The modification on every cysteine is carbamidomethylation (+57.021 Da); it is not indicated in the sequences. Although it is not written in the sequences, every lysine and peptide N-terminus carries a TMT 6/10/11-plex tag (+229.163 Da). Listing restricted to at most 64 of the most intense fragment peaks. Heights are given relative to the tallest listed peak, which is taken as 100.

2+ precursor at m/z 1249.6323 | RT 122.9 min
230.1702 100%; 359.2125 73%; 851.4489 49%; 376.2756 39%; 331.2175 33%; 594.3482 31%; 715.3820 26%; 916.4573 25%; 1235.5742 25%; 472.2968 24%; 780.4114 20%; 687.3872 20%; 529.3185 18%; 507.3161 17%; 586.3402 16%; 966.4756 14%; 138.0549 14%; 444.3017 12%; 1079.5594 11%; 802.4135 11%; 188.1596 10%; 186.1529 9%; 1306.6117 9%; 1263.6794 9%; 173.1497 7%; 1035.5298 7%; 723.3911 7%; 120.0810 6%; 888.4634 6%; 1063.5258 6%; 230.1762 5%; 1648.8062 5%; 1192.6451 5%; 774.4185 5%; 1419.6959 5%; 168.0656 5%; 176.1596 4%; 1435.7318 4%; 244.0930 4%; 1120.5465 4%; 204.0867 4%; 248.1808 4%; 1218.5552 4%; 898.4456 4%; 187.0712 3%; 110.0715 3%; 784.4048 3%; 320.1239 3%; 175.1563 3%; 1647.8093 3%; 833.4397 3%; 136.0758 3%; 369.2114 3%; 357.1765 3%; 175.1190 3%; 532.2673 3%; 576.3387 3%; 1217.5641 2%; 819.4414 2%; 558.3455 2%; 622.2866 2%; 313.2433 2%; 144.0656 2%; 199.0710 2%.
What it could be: {"ELGGESNFGDALLDAGESMK": "very high, 99%"}
Modified residues: only the fixed ones
Elemental formula: C101[13C]8H174N24[15N]2O38S
Theoretical neutral mass: 2497.2412 Da
Precursor mass error: +3.5 ppm
Matched intensity: 88%
Backbone bonds with an ion: 19 of 19
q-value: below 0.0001
Protein match: Endophilin-A2 (SH3GL1, Q99961)
Protein's organism: Homo sapiens
Precursor neutral mass: 2497.250 Da
Stretches of unproven order: none
Ion assignments: 230.17 is tag ion | 359.21 is b1 | 851.45 is y6 | 376.28 is y1 | 331.22 is a1 | 594.35 is y3 | 715.38 is b5 | 916.46 is b7 | 1235.57 is b10 | 472.30 is b2 | 780.41 is y5 | 687.39 is a5 | 529.32 is b3 | 507.32 is y2 | 586.34 is b4 | 966.48 is y7 | 444.30 is a2 | 1079.56 is y8 | 802.41 is b6 | 1306.61 is b11 | 1263.68 is y10 | 1035.53 is a8 | 723.39 is y4 | 120.08 is imm F | 888.46 is a7 | 1063.53 is b8 | 1648.81 is b14 iso1 | 1192.65 is y9 | 774.42 is a6 | 1419.70 is b12 | 1435.73 is y12 | 244.09 is internal GGE | 1120.55 is b9 | 1218.56 is b10-NH3 | 898.45 is b7-H2O | 187.07 is internal GE | 784.40 is b6-H2O | 320.12 is internal FGD | 1647.81 is b14 | 833.44 is y6-H2O | 357.18 is internal LGGE | 576.34 is y3-H2O | 1217.56 is b10-H2O | 558.35 is a4

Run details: The sample was sourced from Homo sapiens. Conditions of this sample: run type: fraction series; material: cells; fraction: 3. The enzyme used for digestion was trypsin. Instrument: Q Exactive HF (fragmentation by HCD).